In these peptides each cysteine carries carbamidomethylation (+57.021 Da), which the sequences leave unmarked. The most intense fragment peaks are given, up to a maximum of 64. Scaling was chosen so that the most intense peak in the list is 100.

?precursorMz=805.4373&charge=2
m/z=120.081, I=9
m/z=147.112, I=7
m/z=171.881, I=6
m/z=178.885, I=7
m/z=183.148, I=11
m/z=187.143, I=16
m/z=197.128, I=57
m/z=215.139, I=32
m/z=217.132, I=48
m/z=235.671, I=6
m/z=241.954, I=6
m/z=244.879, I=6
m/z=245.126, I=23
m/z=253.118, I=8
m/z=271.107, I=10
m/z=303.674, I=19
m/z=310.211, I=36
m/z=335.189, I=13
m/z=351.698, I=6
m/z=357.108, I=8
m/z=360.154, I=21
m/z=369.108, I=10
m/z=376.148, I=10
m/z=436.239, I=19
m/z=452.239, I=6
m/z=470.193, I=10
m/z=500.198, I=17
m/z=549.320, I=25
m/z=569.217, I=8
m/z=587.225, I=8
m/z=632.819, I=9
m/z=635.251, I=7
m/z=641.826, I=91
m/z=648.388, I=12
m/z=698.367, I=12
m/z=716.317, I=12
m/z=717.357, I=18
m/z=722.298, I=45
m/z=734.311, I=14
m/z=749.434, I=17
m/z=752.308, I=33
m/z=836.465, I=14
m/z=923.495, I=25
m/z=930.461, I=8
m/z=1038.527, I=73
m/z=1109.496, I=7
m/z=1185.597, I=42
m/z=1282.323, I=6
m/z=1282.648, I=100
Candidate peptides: {"LTLPFDSSTVLTSTK": "99%"}
Calculated mass: 1608.8611 Da
Error: -0.6 ppm
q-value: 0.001
Species: Dictyostelium discoideum
Measured neutral mass: 1608.860 Da
Order taken from the database: L1-T2, S13-T14
Ions assigned: y1 = 147.112 | y3 = 335.189 | y4 = 436.239 | y5 = 549.320 | y6 = 648.388 | y7 = 749.434 | y8 = 836.465 | y9 = 923.495 | y10 = 1038.527 | y11 = 1185.597 | y12 = 1282.648 | y12++ = 641.826 | y13++ = 698.367 | b2 = 215.139 | y12-H2O++ = 632.819 | b2-H2O = 197.128 | b3-H2O = 310.211 | a2 = 187.143 | int(PF-CO) = 217.132 | int(PF) = 245.126 | int(PFD) = 360.154 | immonium F = 120.081

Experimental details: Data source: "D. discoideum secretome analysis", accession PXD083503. The sample was obtained from Dictyostelium discoideum. Sample details: material: culture supernatant (secretome); treatment: starvation; time: 6 h; medium: phosphate buffer-sorbitol with 100 µM CaCl2. The digest was prepared with trypsin. The mass spectrometer used for acquisition was Q Exactive.